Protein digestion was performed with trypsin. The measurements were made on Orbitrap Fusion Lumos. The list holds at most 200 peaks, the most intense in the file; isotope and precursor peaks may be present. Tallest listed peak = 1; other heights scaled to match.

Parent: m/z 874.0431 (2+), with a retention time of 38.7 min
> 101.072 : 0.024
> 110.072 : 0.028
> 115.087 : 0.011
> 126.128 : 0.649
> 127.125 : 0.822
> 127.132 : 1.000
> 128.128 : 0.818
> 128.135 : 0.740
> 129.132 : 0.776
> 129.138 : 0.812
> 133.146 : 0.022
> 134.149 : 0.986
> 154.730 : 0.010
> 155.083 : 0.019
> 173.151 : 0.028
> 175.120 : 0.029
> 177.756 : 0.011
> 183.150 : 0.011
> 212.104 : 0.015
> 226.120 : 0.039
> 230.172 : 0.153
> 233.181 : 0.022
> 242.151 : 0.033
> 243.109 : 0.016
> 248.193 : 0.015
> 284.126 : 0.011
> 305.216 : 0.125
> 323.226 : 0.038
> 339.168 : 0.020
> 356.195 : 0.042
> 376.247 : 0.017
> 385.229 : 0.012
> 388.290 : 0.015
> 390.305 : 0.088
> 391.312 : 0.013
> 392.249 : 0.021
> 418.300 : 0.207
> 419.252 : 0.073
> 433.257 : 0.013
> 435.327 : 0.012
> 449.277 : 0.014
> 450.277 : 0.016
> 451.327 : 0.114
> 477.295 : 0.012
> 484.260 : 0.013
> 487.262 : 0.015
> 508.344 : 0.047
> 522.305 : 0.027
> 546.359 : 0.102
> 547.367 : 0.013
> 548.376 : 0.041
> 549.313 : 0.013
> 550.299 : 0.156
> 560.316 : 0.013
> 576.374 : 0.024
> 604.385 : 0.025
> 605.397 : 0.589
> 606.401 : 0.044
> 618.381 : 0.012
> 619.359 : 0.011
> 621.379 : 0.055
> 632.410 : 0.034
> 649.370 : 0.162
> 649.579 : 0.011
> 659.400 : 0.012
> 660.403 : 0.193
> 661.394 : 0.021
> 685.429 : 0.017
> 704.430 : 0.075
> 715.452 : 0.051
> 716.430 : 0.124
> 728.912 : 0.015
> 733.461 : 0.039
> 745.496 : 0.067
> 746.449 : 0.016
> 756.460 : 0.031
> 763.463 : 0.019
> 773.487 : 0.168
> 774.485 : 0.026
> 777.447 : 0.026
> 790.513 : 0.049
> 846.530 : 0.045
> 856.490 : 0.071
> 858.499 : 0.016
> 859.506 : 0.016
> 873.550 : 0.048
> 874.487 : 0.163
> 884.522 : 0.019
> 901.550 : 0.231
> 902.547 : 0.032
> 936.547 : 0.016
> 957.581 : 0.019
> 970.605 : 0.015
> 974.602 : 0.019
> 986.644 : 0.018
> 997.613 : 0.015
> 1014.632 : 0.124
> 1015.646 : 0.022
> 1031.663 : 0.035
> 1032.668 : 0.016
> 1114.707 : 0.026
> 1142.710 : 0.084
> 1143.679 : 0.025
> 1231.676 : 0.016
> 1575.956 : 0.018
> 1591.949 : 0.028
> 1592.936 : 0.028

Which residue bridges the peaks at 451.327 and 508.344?
Between the peaks lies a gap of 57.017, matching glycine (G), for which the residue mass is 57.021.

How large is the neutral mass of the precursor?
1746.072 Da, calculated as (m/z − 1.00728) × 2.

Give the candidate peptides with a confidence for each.
#1 (+304.21)-LQNLQLQPGK(+304.21): 99%

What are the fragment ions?
101.072 (immonium Q), 126.128 (reporter), 127.125 (reporter), 127.132 (reporter), 128.128 (reporter), 128.135 (reporter), 129.132 (reporter), 129.138 (reporter), 133.146 (reporter), 134.149 (reporter), 155.083 (internal PG), 226.120 (internal QP), 242.151 (internal LQ), 243.109 (internal QN), 305.216 (whole tag), 356.195 (internal QNL), 390.305 (a1), 391.312 (a1 iso1), 418.300 (b1), 451.327 (y1), 508.344 (y2), 546.359 (b2), 547.367 (b2 iso1), 605.397 (y3), 606.401 (y3 iso1), 632.410 (a3), 660.403 (b3), 716.430 (y4-NH3), 733.461 (y4), 745.496 (a4), 756.460 (b4-NH3), 773.487 (b4), 774.485 (b4 iso1), 873.550 (a5), 884.522 (b5-NH3), 901.550 (b5), 902.547 (b5 iso1), 957.581 (y6-NH3), 974.602 (y6), 997.613 (b6-NH3), 1014.632 (b6)